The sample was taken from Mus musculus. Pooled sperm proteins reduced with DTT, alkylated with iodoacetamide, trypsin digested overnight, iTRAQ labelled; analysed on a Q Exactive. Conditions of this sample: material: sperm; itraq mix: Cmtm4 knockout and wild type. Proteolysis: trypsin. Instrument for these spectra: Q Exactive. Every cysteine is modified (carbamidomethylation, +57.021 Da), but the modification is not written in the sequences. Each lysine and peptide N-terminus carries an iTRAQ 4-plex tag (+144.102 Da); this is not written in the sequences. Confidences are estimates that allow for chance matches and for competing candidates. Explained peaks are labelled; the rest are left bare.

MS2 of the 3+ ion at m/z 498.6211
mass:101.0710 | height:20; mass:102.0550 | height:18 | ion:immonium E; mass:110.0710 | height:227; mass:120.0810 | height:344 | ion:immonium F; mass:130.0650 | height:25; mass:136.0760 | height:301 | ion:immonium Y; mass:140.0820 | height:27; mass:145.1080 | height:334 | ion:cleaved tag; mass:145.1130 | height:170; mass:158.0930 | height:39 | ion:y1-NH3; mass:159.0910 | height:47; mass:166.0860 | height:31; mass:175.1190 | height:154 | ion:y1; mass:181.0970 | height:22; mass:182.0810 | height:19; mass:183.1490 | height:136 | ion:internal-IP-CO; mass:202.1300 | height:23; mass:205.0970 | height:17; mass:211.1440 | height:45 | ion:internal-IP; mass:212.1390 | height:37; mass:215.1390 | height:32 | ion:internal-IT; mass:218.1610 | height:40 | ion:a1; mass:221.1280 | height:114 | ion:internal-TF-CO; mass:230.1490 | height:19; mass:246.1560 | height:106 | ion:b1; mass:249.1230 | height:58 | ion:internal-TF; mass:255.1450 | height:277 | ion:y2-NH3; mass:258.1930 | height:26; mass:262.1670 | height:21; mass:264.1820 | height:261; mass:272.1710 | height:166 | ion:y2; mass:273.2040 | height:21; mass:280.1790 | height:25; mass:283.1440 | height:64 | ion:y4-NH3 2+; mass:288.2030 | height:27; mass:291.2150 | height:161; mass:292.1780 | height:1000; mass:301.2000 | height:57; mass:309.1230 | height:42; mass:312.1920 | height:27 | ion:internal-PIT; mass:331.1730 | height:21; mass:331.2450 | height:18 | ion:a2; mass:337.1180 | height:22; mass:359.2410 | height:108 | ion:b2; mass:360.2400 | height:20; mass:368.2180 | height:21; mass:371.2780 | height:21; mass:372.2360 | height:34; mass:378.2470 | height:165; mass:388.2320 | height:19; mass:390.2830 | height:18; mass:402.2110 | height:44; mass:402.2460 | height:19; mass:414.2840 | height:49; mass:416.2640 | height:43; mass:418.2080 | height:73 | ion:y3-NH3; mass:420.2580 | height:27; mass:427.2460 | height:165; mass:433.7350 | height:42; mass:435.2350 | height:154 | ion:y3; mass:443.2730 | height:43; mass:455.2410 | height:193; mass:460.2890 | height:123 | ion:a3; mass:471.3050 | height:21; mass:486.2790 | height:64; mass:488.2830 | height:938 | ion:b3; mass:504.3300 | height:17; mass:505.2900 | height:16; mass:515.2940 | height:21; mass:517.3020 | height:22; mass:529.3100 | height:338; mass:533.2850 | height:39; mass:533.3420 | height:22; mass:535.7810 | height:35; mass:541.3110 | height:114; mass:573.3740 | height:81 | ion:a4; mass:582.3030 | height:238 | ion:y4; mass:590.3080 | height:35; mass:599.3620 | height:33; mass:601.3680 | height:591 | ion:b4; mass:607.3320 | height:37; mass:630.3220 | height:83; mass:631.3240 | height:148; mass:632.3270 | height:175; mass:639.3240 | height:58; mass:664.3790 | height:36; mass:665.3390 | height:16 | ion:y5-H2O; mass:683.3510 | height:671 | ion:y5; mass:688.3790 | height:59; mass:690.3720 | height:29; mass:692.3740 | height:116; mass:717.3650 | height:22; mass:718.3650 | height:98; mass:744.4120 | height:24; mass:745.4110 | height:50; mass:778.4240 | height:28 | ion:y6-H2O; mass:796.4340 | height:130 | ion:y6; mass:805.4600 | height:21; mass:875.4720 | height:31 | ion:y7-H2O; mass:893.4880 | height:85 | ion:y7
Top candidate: TLEIPITFYPR
Match probability: 99%
Elemental formula: C69[13C]3H112N15[15N]O18 | Theoretical neutral mass: 1492.8412 Da | Mass error: +0.2 ppm | Share of listed intensity explained: 52% | From protein: Hydrocephalus-inducing protein (Hydin, Q80W93) | Taxon: Mus musculus